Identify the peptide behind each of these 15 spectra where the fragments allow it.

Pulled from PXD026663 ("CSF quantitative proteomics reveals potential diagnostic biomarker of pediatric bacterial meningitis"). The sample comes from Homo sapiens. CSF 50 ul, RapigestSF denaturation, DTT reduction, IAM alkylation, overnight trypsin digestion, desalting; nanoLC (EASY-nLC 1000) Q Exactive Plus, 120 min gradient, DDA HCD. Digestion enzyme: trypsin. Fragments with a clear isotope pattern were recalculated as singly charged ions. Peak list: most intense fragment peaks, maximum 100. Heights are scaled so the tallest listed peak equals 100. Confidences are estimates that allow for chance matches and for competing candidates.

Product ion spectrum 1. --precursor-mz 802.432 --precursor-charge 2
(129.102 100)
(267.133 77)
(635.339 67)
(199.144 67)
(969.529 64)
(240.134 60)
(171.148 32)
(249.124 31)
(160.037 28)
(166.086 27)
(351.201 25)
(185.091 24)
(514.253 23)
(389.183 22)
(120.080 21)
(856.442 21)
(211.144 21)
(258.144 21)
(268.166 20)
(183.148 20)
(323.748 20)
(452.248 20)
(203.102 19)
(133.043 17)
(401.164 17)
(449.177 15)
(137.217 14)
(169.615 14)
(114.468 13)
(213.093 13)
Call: VVEKPSTDLPLGTTF [0.90]
Mods: none; Share of listed intensity explained: 68%
Fragment assignments: 267.133 (y2+), 635.339 (y6+), 199.144 (b2+), 969.529 (b9+), 240.134 (int EK-H2O), 171.148 (a2+), 249.124 (y2-H2O+), 166.086 (y1+), 185.091 (int PS), 514.253 (int PSTDL), 120.080 (immonium F), 856.442 (b8+), 211.144 (int LP), 258.144 (int EK), 268.166 (int PLG), 183.148 (int LP-CO), 203.102 (int TT), 401.164 (int PSTD)

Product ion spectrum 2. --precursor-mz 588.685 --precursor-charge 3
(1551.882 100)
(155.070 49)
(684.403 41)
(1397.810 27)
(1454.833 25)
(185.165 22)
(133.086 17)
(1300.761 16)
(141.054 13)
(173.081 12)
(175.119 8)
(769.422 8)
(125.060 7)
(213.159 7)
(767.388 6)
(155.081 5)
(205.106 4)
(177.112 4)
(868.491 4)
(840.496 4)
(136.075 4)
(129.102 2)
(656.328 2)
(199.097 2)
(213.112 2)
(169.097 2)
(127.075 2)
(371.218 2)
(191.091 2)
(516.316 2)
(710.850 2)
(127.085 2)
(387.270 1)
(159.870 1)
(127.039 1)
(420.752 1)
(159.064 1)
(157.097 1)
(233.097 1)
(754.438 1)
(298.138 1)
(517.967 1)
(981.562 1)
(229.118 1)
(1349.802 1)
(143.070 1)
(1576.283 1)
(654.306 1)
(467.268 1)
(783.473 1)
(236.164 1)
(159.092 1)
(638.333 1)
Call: none found

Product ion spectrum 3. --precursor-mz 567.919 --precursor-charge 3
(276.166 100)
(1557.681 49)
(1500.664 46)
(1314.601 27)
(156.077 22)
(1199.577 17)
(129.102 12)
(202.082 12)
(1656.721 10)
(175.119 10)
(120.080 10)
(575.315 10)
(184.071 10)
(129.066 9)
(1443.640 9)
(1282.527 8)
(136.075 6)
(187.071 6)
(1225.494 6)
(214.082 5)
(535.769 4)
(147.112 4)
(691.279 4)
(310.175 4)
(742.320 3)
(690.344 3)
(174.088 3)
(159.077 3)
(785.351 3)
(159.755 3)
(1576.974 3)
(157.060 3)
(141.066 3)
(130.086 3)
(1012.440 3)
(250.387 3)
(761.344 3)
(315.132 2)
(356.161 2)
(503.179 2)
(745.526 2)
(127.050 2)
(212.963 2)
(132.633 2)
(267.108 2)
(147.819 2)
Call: (cam)-SGGEDESRHDALDTR [0.65]; else SGGE(cam)DESRHDALDTR [0.05]
Positional isomers that this scan does not fully resolve.
Fragment assignments for the leading candidate: 276.166 (y2+), 1557.681 (y14+), 1500.664 (y13+), 1314.601 (y11+), 1199.577 (y10+), 202.082 (b2+), 175.119 (y1+), 575.315 (y5+), 184.071 (b2-H2O+), 1443.640 (y12+), 187.071 (int GE), 535.769 (y9++), 742.320 (y13-NH3++), 690.344 (y6+), 174.088 (a2+), 159.077 (int GE-CO), 503.179 (b5+)

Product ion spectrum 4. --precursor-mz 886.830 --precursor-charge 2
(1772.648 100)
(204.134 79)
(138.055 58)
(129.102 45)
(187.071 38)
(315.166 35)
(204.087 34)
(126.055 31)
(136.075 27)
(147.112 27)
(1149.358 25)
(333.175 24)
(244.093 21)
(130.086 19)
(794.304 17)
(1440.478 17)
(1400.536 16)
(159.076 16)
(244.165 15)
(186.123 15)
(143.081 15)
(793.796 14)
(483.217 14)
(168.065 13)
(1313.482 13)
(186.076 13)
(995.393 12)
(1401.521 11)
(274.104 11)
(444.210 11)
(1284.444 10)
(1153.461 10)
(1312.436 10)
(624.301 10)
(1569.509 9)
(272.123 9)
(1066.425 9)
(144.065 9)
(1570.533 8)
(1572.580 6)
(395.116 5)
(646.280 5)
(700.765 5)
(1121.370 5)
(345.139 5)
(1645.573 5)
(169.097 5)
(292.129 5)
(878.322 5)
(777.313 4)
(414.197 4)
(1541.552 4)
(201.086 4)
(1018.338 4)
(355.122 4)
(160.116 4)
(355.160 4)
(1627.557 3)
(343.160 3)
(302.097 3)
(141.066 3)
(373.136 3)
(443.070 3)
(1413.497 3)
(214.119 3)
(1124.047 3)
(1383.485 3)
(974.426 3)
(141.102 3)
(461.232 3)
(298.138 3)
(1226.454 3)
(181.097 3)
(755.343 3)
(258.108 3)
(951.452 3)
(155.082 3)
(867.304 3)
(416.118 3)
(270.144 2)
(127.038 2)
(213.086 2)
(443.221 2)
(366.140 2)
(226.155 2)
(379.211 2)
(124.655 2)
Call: unknown

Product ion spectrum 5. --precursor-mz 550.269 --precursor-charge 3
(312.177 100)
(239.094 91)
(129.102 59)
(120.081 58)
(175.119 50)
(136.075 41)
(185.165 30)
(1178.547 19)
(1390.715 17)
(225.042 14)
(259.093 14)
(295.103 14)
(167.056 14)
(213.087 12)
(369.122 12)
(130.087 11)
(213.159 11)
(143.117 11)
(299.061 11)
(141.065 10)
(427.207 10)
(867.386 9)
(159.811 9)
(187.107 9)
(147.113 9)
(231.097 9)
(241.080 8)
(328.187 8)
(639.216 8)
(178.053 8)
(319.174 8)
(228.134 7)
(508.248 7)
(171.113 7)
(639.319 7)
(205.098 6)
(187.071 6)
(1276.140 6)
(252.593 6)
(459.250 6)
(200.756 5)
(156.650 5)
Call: EELVYELNPLDHR with a sodium ion in place of a proton (+21.982 Da) (unlocalised) [0.90]
Fragment assignments: 312.177 (y2+), 175.119 (y1+), 136.075 (immonium Y), 1178.547 (y9+), 1390.715 (y11+), 259.093 (b2+), 427.207 (y3+), 231.097 (a2+), 241.080 (b2-H2O+), 319.174 (y5++), 508.248 (y8++), 639.319 (y10++), 205.098 (y3-H2O++)

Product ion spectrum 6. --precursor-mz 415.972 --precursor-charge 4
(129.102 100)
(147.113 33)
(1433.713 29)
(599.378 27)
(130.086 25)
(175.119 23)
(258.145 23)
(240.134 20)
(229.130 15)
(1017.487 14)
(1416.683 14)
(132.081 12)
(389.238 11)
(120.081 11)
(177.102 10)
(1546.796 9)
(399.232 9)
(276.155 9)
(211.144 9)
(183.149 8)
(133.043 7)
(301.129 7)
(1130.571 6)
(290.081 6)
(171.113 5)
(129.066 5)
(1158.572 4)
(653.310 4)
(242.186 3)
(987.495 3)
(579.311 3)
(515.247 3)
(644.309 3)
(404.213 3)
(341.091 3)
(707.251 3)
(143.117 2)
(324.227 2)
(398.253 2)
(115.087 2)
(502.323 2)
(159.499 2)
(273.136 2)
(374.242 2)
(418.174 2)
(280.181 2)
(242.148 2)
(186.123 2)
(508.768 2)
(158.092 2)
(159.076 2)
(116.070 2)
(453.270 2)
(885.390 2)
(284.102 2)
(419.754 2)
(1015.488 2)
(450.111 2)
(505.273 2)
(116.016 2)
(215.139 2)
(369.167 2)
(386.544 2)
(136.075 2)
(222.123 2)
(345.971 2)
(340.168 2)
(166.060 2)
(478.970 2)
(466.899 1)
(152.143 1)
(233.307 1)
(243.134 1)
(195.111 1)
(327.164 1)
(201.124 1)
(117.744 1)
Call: no reliable match

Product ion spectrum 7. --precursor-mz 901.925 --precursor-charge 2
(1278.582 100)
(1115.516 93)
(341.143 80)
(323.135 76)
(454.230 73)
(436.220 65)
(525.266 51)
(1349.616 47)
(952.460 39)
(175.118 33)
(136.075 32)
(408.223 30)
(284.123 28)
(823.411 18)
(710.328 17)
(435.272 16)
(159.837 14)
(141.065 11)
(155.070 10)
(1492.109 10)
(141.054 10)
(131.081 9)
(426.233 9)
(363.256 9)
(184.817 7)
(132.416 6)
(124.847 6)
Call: (pyro)-EAGTLAYYEIC(cam)DFLR [0.75]
Fragment assignments: 1278.582 (y9+), 1115.516 (y8+), 341.143 (b4+), 323.135 (b4-H2O+), 454.230 (b5+), 436.220 (b5-H2O+), 525.266 (b6+), 1349.616 (y10+), 952.460 (y7+), 175.118 (y1+), 136.075 (immonium Y), 823.411 (y6+), 710.328 (y5+), 435.272 (y3+), 426.233 (a5+)

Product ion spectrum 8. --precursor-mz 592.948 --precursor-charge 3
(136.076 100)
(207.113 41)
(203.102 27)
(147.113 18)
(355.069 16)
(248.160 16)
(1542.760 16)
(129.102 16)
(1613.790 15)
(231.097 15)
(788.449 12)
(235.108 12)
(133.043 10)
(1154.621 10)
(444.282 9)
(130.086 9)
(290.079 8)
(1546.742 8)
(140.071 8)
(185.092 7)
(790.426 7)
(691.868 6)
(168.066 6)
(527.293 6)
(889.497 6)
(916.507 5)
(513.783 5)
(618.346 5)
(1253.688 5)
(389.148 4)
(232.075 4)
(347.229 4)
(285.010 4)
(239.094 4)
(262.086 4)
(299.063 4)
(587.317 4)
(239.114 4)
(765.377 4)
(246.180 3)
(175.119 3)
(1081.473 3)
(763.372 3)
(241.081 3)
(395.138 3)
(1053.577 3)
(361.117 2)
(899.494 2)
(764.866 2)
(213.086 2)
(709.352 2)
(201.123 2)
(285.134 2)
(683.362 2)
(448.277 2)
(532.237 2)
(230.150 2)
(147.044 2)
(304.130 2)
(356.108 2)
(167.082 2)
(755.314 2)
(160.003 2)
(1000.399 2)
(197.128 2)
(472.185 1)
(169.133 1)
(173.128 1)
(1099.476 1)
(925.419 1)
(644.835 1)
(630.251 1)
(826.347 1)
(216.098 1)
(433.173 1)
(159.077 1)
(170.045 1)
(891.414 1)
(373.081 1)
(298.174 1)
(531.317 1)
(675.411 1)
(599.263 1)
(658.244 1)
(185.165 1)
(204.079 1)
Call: TEEEDFHVDQVTTVK [0.99]
Mods: none; Share of listed intensity explained: 24%
Fragment assignments: 203.102 (a2+), 147.113 (y1+), 129.102 (y1-H2O+), 231.097 (b2+), 130.086 (y1-NH3+), 1546.742 (y13+), 790.426 (y7+), 889.497 (y8+), 513.783 (y9++), 347.229 (y3+), 587.317 (y10++), 246.180 (y2+), 764.866 (y13-H2O++), 213.086 (b2-H2O+), 709.352 (y12++), 448.277 (y4+), 644.835 (y11++)

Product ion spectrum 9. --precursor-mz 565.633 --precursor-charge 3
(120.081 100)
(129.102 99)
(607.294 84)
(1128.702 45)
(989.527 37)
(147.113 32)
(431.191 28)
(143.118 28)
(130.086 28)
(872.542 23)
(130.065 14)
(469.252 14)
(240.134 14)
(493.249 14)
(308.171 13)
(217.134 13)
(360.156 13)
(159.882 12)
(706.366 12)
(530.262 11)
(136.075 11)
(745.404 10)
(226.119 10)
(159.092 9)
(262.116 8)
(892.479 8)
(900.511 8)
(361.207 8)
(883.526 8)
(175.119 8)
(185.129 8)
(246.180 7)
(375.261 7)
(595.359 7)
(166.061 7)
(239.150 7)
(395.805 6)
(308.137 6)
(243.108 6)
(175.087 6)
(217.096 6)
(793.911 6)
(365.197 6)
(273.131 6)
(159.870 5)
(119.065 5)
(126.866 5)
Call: (cam)-IHGQNVPFDAVVVDK [0.50]; else IH(cam)GQNVPFDAVVVDK [0.25]
Positional isomers that this scan does not fully resolve.
Fragment assignments for the leading candidate: 120.081 (immonium F), 129.102 (y1-H2O+), 607.294 (b5+), 989.527 (y9+), 147.113 (y1+), 431.191 (int PFDA), 143.118 (a1+), 130.086 (y1-NH3+), 493.249 (b4+), 308.171 (b2+), 360.156 (int PFD), 706.366 (b6+), 530.262 (int PFDAV), 745.404 (y7+), 892.479 (y8+), 361.207 (y3+), 243.108 (int QN), 365.197 (b3+)

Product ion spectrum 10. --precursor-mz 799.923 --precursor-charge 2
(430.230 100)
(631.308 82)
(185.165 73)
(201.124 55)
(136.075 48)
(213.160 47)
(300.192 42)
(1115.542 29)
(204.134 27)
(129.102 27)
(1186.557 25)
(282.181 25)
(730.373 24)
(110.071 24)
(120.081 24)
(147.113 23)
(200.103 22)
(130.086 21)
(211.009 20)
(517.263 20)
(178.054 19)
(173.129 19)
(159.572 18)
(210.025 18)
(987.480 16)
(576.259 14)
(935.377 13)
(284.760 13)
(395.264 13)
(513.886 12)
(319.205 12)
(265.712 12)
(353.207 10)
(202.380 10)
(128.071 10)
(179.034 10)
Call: VLSLAQEQVGGSPE(cam)K [0.70]
Fragment assignments: 430.230 (y3+), 631.308 (y6+), 185.165 (a2+), 201.124 (int LS), 213.160 (b2+), 300.192 (b3+), 1115.542 (y10+), 129.102 (y1-H2O+), 1186.557 (y11+), 282.181 (b3-H2O+), 730.373 (y7+), 147.113 (y1+), 200.103 (int AQ), 130.086 (y1-NH3+), 517.263 (y4+), 173.129 (int LS-CO), 987.480 (y9+), 395.264 (b4-H2O+)

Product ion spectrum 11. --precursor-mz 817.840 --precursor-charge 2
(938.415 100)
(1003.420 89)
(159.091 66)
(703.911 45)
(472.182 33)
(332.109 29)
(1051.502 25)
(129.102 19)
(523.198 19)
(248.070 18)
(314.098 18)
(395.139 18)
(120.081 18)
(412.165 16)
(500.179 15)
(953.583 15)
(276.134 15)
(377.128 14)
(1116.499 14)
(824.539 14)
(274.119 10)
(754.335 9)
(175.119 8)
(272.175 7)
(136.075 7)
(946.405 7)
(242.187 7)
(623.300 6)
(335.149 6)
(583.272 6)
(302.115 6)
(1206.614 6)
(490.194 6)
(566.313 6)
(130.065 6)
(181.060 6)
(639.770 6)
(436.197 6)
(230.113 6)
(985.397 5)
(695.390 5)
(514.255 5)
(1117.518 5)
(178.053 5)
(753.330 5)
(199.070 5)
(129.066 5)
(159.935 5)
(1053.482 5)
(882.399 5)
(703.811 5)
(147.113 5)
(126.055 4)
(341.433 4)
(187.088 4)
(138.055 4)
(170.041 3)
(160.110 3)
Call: ESDWLGESM(ox)FTC(cam)R isolated at M+1 [0.99]
Mods: oxidation on M9 and carbamidomethylation on C12; Share of listed intensity explained: 24%
Fragment assignments: 159.091 (immonium W), 332.109 (b3+), 314.098 (b3-H2O+), 120.081 (immonium F), 500.179 (b4-H2O+), 754.335 (y6-CH4SO+ isotope), 175.119 (y1+), 335.149 (y2+), 583.272 (y4+), 436.197 (y3+), 985.397 (y8-H2O+), 753.330 (y6-CH4SO+), 199.070 (b2-H2O+)

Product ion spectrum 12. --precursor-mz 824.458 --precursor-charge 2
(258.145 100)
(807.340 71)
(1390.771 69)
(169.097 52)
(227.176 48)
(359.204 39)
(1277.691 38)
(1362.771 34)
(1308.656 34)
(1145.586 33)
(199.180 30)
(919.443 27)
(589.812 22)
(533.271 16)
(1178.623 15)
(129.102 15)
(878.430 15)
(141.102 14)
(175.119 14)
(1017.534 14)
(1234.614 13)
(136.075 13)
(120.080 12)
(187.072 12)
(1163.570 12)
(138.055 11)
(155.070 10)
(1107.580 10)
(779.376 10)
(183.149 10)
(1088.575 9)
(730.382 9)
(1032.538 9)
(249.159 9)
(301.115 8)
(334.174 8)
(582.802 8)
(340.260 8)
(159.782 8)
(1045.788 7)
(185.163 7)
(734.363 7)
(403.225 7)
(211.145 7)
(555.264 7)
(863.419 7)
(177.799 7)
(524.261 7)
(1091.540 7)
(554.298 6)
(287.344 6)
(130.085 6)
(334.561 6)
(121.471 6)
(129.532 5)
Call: LPPLRAENTDAVLPAA [0.75]
Fragment assignments: 258.145 (y3+), 1390.771 (b13+), 1277.691 (b12+), 1362.771 (a13+), 589.812 (b11++), 1178.623 (b11+), 1107.580 (b10+), 183.149 (a2+), 211.145 (b2+), 554.298 (b10++)

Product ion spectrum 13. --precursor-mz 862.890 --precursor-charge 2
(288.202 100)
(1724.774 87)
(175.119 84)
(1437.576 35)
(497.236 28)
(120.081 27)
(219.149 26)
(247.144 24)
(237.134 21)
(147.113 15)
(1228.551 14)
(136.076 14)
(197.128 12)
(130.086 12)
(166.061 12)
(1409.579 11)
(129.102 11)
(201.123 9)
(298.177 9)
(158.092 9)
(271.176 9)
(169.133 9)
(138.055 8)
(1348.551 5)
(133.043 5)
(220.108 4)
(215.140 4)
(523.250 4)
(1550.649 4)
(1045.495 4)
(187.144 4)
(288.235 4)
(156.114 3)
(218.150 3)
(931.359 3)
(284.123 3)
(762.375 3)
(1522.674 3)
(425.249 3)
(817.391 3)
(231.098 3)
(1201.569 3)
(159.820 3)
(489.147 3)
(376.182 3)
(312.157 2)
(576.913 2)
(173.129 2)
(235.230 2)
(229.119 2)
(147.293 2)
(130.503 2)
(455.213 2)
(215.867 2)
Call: no reliable match

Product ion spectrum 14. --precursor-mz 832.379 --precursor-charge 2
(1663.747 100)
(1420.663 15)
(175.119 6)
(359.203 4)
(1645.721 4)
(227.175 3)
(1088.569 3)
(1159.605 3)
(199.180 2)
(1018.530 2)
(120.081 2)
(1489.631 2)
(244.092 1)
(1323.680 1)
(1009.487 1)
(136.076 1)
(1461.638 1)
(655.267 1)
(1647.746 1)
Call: AGDFLEANYMNLQR, carrying a sodium ion in place of a proton (+21.982 Da) at an undetermined site [0.40]
Fragment assignments: 1663.747 (prec+), 1420.663 (y11+), 175.119 (y1+), 120.081 (immonium F), 1489.631 (b13+), 244.092 (b3+), 1009.487 (y8+), 136.076 (immonium Y), 1461.638 (a13+), 655.267 (b6+)

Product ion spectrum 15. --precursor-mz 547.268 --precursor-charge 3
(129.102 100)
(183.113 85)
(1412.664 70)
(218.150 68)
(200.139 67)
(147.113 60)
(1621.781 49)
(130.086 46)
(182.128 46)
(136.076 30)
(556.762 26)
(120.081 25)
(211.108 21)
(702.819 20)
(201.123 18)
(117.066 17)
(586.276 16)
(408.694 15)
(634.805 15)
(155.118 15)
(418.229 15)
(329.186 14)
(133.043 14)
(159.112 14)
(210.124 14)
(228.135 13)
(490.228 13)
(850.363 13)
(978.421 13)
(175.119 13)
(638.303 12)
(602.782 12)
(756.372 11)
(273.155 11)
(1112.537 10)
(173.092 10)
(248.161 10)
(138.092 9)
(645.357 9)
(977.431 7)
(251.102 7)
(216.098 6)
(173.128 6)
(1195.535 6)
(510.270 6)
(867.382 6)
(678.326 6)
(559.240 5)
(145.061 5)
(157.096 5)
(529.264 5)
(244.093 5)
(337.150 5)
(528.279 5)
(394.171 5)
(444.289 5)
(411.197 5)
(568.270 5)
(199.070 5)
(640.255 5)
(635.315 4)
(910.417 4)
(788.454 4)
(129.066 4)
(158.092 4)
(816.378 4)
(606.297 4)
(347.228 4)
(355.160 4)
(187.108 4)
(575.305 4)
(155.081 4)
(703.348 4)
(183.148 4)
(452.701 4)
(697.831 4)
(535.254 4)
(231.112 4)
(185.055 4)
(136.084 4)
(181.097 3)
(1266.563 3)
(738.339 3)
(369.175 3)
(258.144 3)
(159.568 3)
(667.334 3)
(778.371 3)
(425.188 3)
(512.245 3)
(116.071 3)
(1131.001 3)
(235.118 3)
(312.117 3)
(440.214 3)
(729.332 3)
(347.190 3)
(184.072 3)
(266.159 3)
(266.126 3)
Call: QVGSGVTTDQVQAEAK with a sodium ion in place of a proton (+21.982 Da); the site is not settled [0.90]
Fragment assignments: 129.102 (y1-H2O+), 1412.664 (y14+), 218.150 (y2+), 200.139 (a2+), 147.113 (y1+), 130.086 (y1-NH3+), 556.762 (y10++), 211.108 (b2-NH3+), 201.123 (y2-NH3+), 634.805 (y12++), 210.124 (b2-H2O+), 228.135 (b2+), 756.372 (y15++), 1112.537 (y10+), 510.270 (b6-H2O+), 678.326 (y13++), 528.279 (b6+), 411.197 (b5-H2O+), 568.270 (y5+), 910.417 (y8+), 606.297 (y11++), 355.160 (b4-NH3+), 697.831 (y14-H2O++), 369.175 (y3+), 258.144 (int GVT), 667.334 (y6+), 778.371 (y7-NH3+), 440.214 (y4+)